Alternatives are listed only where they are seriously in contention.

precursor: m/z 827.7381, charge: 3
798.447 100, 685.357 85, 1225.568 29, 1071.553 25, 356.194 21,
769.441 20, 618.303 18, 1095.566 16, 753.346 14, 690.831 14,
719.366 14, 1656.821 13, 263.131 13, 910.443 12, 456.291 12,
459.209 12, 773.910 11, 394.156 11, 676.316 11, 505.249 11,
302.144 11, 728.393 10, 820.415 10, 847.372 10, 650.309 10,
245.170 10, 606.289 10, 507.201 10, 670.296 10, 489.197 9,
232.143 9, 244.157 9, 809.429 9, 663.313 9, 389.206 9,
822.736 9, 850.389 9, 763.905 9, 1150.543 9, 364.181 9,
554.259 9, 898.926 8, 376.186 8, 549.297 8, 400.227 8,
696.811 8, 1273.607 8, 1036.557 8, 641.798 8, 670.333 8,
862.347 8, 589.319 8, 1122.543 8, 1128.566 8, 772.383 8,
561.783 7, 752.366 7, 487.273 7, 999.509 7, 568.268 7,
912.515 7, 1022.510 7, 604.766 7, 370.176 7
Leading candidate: NNQHTVEMTLGGGAC[Carbamidomethyl]IIGGDLPAR
Match confidence: 90%
Calculated monoisotopic mass: 2480.1900 Da
Precursor mass error: +1.0 ppm
Matched intensity: 37%
Observed mass: 2480.192 Da
Residues whose order the peaks leave open: N1-G11, C15-I16, G18-D20, L21-R24
Matched peaks: y8 (798.447) | y7 (685.357) | b11 (1225.568) | y10 (1071.553) | y4 (456.291) | b6-18 (676.316) | b13^2 (670.296) | b10-18 (1150.543) | b17^2 (898.926) | b14-18^2 (696.811) | b12^2 (641.798) | b11-17^2 (604.766)

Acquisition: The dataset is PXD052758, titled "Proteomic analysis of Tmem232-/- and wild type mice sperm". The sample material stems from Mus musculus. Peptides were generated by digestion with trypsin. MS used: timsTOF Pro. Fragment m/z values are singly charged equivalents where a charge could be assigned, and as recorded otherwise.